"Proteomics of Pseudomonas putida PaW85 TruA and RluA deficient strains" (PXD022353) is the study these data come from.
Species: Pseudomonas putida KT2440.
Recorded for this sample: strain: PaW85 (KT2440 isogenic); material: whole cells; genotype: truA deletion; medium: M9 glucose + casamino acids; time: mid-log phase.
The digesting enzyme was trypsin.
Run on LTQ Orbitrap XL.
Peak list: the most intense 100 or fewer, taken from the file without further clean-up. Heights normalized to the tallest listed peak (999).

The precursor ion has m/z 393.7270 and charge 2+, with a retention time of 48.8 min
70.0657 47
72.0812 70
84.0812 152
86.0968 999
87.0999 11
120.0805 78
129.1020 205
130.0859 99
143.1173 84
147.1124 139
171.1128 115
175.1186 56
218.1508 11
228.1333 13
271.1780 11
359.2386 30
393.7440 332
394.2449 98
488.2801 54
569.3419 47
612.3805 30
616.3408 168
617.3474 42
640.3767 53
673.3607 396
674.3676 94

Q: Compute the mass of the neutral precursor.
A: First m/z − 1.00728, then × 2: 785.439 Da.

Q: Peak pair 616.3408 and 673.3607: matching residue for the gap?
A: Here the gap is 57.0199, a match for glycine (G) with its residue mass of 57.0215.

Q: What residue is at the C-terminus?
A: R (arginine).

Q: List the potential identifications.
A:
#1 LGGAEIAR [very high, 99%]

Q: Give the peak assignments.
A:
175.1186 y1
359.2386 y3
488.2801 y4
616.3408 y6
673.3607 y7
171.1128 b2
228.1333 b3
143.1173 a2
86.0968 immonium L/I
87.0999 immonium L/I M+1
617.3474 y6 M+1
674.3676 y7 M+1

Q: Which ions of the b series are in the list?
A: b2 and b3.

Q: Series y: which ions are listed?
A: y1, y3, y4, y6 and y7.

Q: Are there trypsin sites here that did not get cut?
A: No, none.